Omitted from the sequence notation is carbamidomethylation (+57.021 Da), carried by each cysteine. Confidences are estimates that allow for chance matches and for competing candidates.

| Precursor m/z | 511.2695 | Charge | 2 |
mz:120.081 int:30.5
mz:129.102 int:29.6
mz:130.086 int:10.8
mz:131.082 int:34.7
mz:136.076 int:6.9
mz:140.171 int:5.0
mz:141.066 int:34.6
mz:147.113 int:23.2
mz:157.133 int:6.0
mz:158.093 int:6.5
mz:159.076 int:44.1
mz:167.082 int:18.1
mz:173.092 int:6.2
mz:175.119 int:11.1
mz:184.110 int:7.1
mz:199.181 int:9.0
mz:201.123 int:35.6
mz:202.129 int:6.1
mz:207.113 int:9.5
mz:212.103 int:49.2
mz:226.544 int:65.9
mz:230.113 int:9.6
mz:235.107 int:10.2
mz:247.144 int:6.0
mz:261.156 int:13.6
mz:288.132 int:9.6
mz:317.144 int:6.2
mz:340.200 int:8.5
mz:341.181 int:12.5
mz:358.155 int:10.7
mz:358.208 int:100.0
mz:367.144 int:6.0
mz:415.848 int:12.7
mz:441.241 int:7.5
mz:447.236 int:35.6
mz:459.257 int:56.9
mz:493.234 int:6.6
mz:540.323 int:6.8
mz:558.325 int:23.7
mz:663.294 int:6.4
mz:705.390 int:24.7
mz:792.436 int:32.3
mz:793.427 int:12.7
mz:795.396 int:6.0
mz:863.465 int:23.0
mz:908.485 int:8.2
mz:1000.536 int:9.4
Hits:
#1 GTASFVTPNK (confidence 99%)
Modified residues: none
Molecular formula: C45H72N12O15
Error: +0.4 ppm
Intensity explained: 71%
Protein match: Dihydrolipoyl dehydrogenase (FOMPIDRAFT_1026419, S8DJU4)
Position in protein: 147-156
Neutral mass: 1020.524 Da
Residues whose order the peaks leave open: G1-T2
Explained peaks: 147.113: y1, 261.156: y2, 358.208: y3, 459.257: y4, 558.325: y5, 705.390: y6, 792.436: y7, 863.465: y8, 159.076: b2, 230.113: b3, 317.144: b4, 129.102: y1-H2O, 130.086: y1-NH3, 340.200: y3-H2O, 341.181: y3-NH3, 441.241: y4-H2O, 540.323: y5-H2O, 141.066: b2-H2O, 212.103: b3-H2O, 131.082: a2, 173.092: int. TA, 201.123: int. VT, 207.113: int. SF-CO, 235.107: int. SF, 247.144: int. FV, 120.081: immonium F

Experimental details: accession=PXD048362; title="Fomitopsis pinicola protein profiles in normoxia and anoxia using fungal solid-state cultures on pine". Sample origin: Fomitopsis pinicola. Enzyme used for proteolysis: trypsin. Spectra were acquired on Orbitrap Exploris 480.